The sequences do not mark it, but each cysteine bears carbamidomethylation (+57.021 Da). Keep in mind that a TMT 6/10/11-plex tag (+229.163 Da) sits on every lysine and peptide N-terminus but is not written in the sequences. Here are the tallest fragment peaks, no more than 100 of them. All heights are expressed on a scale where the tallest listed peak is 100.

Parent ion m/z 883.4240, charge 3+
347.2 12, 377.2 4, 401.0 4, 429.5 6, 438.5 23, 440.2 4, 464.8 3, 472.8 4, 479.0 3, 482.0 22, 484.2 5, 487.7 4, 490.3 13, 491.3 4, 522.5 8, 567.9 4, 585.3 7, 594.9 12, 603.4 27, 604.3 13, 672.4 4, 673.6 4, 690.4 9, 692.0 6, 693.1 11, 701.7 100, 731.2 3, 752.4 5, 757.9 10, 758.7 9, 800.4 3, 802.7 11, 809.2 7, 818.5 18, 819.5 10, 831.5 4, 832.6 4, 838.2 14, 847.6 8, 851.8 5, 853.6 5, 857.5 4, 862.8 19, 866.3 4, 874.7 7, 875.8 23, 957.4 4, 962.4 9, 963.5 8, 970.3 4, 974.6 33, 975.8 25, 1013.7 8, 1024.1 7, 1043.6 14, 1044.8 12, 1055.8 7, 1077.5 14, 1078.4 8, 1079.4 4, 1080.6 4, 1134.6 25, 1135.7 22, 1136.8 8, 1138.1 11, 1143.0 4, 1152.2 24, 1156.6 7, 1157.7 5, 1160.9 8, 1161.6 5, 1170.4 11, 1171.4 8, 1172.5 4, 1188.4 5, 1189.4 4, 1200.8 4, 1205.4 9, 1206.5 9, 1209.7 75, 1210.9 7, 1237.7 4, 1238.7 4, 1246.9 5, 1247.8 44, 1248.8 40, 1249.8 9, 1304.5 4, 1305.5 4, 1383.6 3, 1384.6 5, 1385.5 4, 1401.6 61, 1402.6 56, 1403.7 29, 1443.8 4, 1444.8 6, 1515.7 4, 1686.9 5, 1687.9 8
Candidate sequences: {"FLLSQGVCIPVQDCGCTHN(+0.98)GR": "highly likely, 85%"}
PTMs: deamidation on N19; Chemical formula: C108[13C]4H179N32[15N]O35S3; Explained intensity: 54%; Bonds covered: 16 of 20; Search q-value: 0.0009; Protein match: IgGFc-binding protein (FCGBP, Q9Y6R7); Species: Homo sapiens
Assigned peaks:
y12++	701.7
y12	1401.6
y12 isotope	1402.6
b9	1247.8
b9 isotope	1248.8
b7	974.6
y10++ or b3	603.4
b8	1134.6
b6++	438.5
b8 isotope	1135.7
y8++	482.0
b5	818.5
y9	1077.5
y14++	838.2
b2	490.3
y3	347.2
y13++	757.9
b5 isotope	819.5
b4	690.4
y10	1205.4
y8	962.4
y9 isotope	1078.4
a6	847.6
y5	585.3
y12-NH3	1384.6
b13	1686.9
y10-NH3	1188.4
y4	484.2
b4-H2O	672.4
b20++	1237.7
y11	1304.5
b1	377.2
b2 isotope	491.3
y12-NH3 isotope	1385.5
b6-H2O	857.5
y10-NH3 isotope	1189.4
b11	1443.8
y12-H2O	1383.6

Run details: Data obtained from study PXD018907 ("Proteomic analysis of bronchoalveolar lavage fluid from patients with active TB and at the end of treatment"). The biological source of the sample is Homo sapiens. The sample: material: bronchoalveolar lavage fluid supernatant; mixed groups: active TB pretreatment and end of treatment in one TMT set; extract: albumin and IgG depleted, C18 StageTip fractionated peptides; fraction: fraction 8. Enzymatic digestion was performed using trypsin. These are CID spectra acquired on Orbitrap Fusion Lumos. Fragment tolerance: 0.5 m/z.